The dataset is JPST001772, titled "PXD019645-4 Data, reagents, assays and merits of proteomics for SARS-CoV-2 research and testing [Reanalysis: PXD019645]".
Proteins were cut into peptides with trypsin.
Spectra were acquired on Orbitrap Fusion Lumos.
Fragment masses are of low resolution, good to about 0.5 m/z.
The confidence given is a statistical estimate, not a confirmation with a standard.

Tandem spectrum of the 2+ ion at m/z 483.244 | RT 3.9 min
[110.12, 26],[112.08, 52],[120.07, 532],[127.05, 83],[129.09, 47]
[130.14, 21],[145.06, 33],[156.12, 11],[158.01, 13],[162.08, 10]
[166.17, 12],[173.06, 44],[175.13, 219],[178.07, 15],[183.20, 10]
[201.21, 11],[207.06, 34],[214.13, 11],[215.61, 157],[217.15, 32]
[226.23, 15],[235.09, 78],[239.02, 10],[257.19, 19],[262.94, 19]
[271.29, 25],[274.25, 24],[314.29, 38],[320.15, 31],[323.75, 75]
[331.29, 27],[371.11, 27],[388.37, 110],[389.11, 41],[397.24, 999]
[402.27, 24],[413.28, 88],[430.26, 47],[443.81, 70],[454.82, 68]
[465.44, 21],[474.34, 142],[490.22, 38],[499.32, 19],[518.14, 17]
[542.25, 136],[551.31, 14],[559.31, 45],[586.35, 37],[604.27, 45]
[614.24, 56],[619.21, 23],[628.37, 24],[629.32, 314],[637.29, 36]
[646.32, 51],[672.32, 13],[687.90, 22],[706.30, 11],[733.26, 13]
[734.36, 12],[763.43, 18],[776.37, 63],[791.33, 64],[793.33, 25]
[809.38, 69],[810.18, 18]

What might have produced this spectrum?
{"GDFSEVRR": "very strong"}

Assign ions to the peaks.
120.07: immonium F, 145.06: a2, 173.06: b2, 175.13: y1, 320.15: b3, 323.75: y5++, 331.29: y2, 388.37: y6-H2O++, 389.11: b4-H2O, 397.24: y6++, 413.28: y3-NH3, 430.26: y3, 454.82: y7++, 474.34: parent-H2O++, 542.25: y4-NH3, 559.31: y4, 628.37: y5-H2O, 629.32: y5-NH3, 646.32: y5, 776.37: y6-NH3, 791.33: b7, 793.33: y6